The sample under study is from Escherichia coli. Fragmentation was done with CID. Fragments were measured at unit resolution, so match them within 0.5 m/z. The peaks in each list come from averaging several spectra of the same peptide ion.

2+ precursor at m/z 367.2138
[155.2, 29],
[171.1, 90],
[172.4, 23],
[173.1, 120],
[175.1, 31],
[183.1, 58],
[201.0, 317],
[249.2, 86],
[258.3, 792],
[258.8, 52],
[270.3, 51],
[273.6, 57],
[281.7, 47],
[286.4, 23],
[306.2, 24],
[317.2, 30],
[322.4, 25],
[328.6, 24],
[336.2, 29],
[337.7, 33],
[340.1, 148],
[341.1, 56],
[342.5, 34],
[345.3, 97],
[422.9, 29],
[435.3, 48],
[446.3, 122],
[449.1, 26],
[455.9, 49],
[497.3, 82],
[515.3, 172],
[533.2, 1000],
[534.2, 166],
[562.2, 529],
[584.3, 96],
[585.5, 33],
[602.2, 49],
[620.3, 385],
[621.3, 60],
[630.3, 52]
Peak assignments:
173.1  a2
175.1  y1
183.1  b2-H2O
201.0  b2
258.3  y5-H2O++
345.3  y3
446.3  y4
515.3  y5-H2O
533.2  y5
534.2  y5 M+1
602.2  y6-H2O
620.3  y6
621.3  y6 M+1
Suggested sequence: ISSTAVR
Estimated confidence: 0.99
Mods: none
Elemental formula: C30H56N10O11
Protein: Bifunctional riboflavin kinase/FMN adenylyltransferase (ribF, P0AG40)
Position in protein: 164-170
Organism: Escherichia coli